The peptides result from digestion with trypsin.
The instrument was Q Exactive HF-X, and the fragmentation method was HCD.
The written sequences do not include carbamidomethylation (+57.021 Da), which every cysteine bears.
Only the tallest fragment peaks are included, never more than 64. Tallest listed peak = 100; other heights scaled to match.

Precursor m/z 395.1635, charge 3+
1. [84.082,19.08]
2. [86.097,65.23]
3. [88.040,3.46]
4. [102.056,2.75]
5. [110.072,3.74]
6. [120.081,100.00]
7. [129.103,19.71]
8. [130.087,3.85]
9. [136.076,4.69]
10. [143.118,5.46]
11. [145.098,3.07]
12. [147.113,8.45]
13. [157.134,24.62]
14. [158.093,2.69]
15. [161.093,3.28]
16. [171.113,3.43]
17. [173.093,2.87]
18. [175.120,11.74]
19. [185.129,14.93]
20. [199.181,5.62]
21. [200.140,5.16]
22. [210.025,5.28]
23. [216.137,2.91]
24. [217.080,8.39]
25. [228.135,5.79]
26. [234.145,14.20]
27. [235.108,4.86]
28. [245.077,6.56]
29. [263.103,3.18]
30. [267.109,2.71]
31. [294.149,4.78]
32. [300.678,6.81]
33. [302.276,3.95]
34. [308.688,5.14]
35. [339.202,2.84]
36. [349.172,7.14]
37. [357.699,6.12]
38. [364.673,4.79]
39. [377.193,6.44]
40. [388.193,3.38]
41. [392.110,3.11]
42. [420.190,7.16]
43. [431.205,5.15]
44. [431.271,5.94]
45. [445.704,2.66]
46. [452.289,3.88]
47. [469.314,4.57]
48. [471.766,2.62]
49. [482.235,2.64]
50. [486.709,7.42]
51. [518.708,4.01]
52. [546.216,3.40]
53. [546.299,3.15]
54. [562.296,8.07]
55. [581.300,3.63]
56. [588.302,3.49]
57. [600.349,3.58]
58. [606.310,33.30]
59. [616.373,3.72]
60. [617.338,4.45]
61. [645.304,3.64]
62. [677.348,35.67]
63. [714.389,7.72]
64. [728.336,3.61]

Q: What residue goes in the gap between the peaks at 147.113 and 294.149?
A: The gap is 147.036, which matches methionine (M) with oxidation, residue mass 147.035.

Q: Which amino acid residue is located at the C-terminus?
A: That is lysine (K).

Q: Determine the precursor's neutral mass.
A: Mass (neutral) 1182.469 Da, computed as (m/z − 1.00728) × 3.

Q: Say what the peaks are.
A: imm. K-NH3 = 84.082, imm. D = 88.040, imm. E = 102.056, imm. H = 110.072, imm. F = 120.081, y1-H2O = 129.103, y1-NH3 = 130.087, y1 = 147.113, a2 = 235.108, b2 = 263.103, y2 = 294.149, int(DEM(ox)) = 392.110, y3 = 431.205, y4-CH4SO = 482.235, y8-CH4SO²⁺ = 486.709, y8²⁺ = 518.708, y5 = 645.304, y6-CH4SO = 728.336

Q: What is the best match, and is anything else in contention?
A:
1. FDEM(ox)VDHM(ox)K - confident, 99%
Likely interfering peptide: KLNLPADQRK/3 at m/z 394.90, with y3 = 431.271, b4 = 469.314, y4 = 546.299, y5 = 617.338, y6 = 714.389